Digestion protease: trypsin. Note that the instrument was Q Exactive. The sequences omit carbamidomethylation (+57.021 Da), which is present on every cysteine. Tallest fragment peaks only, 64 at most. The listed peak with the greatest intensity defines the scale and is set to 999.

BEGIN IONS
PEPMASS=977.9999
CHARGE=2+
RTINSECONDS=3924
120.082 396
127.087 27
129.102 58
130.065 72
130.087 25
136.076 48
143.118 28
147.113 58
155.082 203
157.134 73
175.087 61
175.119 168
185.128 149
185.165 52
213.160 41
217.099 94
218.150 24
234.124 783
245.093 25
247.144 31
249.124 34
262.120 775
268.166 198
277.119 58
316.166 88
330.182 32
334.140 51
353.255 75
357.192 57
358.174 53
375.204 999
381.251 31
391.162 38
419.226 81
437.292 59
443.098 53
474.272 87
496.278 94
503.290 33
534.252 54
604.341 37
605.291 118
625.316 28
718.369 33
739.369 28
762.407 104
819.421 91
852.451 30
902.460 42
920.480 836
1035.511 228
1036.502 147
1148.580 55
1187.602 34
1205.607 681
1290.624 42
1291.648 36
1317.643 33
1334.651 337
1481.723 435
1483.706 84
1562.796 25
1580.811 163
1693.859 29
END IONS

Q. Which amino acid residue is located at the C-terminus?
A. R (arginine).

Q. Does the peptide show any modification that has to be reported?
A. Negative.

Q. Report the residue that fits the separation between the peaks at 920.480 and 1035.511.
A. The spacing comes out at 115.031. That corresponds to aspartate (D), residue mass 115.027.

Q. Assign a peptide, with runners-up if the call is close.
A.
  NFIVFEGIDGTGTTSQLR [0.99]

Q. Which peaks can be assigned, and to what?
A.
* 120.082 = imm F
* 175.119 = y1+
* 185.165 = int. IV-CO
* 213.160 = int. IV
* 234.124 = a2+
* 245.093 = b2-NH3+
* 247.144 = int. VF
* 249.124 = int. FE-CO
* 262.120 = b2+
* 277.119 = int. FE
* 334.140 = int. FEG
* 357.192 = b3-H2O+
* 358.174 = b3-NH3+
* 375.204 = b3+
* 474.272 = b4+
* 503.290 = y4+
* 604.341 = y5+
* 762.407 = y7+
* 902.460 = b8-H2O+
* 920.480 = b8+
* 1035.511 = b9+
* 1148.580 = y11+
* 1187.602 = y12-H2O+
* 1205.607 = y12+
* 1317.643 = y13-NH3+
* 1334.651 = y13+
* 1481.723 = y14+
* 1562.796 = y15-H2O+
* 1580.811 = y15+
* 1693.859 = y16+
Another precursor seems to contribute: LAVPGLLDENITIADSNAK [z=2] - y1+ 147.113, b2+ 185.128, y2+ 218.150, b4+ 381.251, y4+ 419.226, y5+ 534.252, y6+ 605.291, y7+ 718.369, y8+ 819.421